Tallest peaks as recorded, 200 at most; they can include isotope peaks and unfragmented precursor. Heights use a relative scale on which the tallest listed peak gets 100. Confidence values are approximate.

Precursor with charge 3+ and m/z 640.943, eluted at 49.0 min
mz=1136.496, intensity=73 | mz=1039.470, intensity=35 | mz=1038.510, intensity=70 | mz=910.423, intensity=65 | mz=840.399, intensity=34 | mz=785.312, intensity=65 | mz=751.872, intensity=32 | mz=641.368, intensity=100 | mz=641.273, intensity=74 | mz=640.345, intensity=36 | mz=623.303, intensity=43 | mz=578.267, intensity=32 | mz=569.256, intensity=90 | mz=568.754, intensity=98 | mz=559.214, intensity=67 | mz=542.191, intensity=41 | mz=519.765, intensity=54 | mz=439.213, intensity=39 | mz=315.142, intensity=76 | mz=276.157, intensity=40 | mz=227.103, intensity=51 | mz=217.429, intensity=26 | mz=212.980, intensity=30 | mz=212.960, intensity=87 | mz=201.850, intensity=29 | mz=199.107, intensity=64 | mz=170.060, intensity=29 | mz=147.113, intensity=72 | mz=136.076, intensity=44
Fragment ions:
136.076 → Y immonium
147.113 → y1+
199.107 → internal PE-CO
227.103 → internal PE
276.157 → y2+
315.142 → b2+
439.213 → y3+
542.191 → b4-NH3+
559.214 → b4+
568.754 → y9++
569.256 → y9++ isotope
785.312 → b6+
910.423 → y7+
1039.470 → y8+
1136.496 → y9+
Candidate peptides:
#1 WQEDPEPEDENLYEK, probability 99%
Calculated mass: 1919.8061 Da
Explained intensity: 58%
Backbone bonds with an ion: 8 of 14
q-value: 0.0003
Protein match: NADH dehydrogenase [ubiquinone] 1 beta subcomplex subunit 11, mitochondrial (NDUFB11, Q8HXG5)
Location: 55-69
Taxon: Bos taurus
Order not shown by the fragments: W1-Q2, E3-D4, P5-E6, D9-L12

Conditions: The sample derives from Bos taurus. The sample: strain: German Holstein; material: kidney cortex and medulla; medium: total mixed ration, 15% crude protein. The proteins underwent trypsin digestion. The mass spectrometer was Q Exactive HF.